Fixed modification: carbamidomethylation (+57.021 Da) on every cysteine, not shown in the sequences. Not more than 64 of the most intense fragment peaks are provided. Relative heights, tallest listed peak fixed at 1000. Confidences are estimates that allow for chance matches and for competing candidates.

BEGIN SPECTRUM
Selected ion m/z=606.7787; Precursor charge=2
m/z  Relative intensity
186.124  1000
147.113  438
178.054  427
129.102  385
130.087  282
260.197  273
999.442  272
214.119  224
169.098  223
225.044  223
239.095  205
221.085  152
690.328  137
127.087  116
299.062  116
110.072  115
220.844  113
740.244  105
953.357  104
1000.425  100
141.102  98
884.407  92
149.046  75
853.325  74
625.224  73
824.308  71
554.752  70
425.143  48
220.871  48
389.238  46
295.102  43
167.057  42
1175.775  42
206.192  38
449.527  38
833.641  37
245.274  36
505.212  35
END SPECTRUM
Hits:
- NVDGHDADEIK (near certain, 99%)
Molecular formula: C49H77N15O21
Calculated monoisotopic mass: 1211.5418 Da
Precursor mass error: +0.8 ppm
Share of listed intensity explained: 59%
Cleavages seen: 6 of 10
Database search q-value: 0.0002
Precursor neutral mass: 1211.543 Da
Residues whose order the peaks leave open: N1-V2, G4-H5, D6-D8
Annotation: 110.072: imm H; 129.102: y1-18; 130.087: y1-17; 147.113: y1; 186.124: a2; 214.119: b2; 260.197: y2; 389.238: y3; 425.143: internal DGHD; 505.212: b5-18; 690.328: y6; 824.308: b8; 884.407: y8; 953.357: b9; 999.442: y9

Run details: Enzyme: trypsin. Instrument for these spectra: Orbitrap Fusion. These are deconvoluted peaks, so an ion of higher charge, the precursor included, can appear at its 1+ m/z.